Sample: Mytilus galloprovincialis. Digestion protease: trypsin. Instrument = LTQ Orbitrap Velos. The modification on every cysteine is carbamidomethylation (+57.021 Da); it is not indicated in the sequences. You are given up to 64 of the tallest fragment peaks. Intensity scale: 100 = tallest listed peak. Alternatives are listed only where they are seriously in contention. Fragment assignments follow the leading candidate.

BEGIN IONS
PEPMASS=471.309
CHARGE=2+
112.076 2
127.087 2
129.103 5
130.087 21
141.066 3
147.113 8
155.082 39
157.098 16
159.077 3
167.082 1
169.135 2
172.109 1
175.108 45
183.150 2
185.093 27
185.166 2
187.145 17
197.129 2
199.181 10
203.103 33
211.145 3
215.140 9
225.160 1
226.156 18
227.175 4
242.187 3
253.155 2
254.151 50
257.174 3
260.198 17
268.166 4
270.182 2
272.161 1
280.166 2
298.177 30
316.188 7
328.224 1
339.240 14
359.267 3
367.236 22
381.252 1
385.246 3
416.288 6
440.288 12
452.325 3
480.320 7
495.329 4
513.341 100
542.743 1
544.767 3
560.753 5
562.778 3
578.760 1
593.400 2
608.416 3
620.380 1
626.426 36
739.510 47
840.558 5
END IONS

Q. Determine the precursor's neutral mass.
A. 940.603 Da, i.e. (m/z − 1.00728) × 2.

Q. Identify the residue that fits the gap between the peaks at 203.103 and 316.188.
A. Observed difference: 113.085. Matching residue: leucine or isoleucine (L/I). Residue mass: 113.084.

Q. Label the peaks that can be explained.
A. y1 (147.113), y2 (260.198), y3 (359.267), y4 (416.288), y5 (513.341), y5^2 (257.174), y6 (626.426), y7 (739.510), y8 (840.558), b2 (203.103), b3 (316.188), y1-H2O (129.103), y1-NH3 (130.087), y2-H2O (242.187), b2-H2O (185.093), b3-H2O (298.177), a2 (175.108), PG-CO internal (127.087), PG internal (155.082), GV internal (157.098), LP-CO internal (183.150), TL-CO internal (187.145), TL-H2O internal (197.129), LL-CO internal (199.181), LP internal (211.145), TL internal (215.140), LL internal (227.175), PGV internal (254.151), LPG internal (268.166), GVL internal (270.182), TLL internal (328.224), LPGV internal (367.236), LLPG internal (381.252)

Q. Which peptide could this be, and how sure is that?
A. TTLLPGVLK
Chance of being right: 99%

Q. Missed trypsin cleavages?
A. There are none.

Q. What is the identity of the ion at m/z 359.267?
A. m/z 359.267 corresponds to y3, i.e. the last 3 residues (VLK), charge 1+.

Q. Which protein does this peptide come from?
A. Phenylalanyl-tRNA synthetase beta chain (MGAL_10B012203, A0A8B6DZJ3), residues 172 to 180.